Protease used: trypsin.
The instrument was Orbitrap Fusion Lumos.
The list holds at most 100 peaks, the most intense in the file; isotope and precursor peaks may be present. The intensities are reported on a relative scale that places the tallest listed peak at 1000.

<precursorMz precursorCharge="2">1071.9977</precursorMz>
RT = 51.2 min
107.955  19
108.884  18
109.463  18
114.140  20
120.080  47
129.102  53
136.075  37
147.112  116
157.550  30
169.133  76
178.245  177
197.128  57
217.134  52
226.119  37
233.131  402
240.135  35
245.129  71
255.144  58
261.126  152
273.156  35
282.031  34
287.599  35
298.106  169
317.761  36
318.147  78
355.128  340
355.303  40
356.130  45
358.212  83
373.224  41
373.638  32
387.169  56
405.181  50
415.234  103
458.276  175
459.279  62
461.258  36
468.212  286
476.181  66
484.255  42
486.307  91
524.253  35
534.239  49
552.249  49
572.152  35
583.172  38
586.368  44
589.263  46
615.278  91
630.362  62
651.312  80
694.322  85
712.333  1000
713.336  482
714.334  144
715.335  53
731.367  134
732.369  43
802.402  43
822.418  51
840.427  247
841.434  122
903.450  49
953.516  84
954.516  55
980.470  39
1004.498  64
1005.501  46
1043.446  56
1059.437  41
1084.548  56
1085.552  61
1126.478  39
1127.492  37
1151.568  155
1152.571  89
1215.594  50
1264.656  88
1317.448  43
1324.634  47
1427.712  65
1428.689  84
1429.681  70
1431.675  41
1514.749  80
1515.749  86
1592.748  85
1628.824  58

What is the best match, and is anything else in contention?
  M[Oxidation]IGSFYSQEMLKPFIGC[Trioxidation]K, 90%

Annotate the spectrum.
immonium F at 120.08, y1-H2O at 129.10, immonium Y at 136.08, y1 at 147.11, b2-CH4SO at 197.13, a2 at 233.13, internal-ML at 245.13, b2 at 261.13, y2 at 298.11, b3 at 318.15, y3 at 355.13, y3+i at 356.13, internal-PFI at 358.21, internal-MLK at 373.22, b4-H2O at 387.17, b4 at 405.18, internal-PFIG at 415.23, y4 at 468.21, internal-SQEM at 476.18, internal-LKPF at 486.31, a5 at 524.25, b5-H2O at 534.24, b5 at 552.25, y5 at 615.28, b6-CH4SO at 651.31, y6 at 712.33, y6+i at 713.34, y6+2i at 714.33, y6+3i at 715.34, y7 at 840.43, y7+i at 841.43, y8 at 953.52, y8+i at 954.52, b9 at 1059.44, y9 at 1084.55, y9+i at 1085.55, y11-NH3 at 1324.63, y12 at 1428.69, y12+i at 1429.68, b12 at 1431.68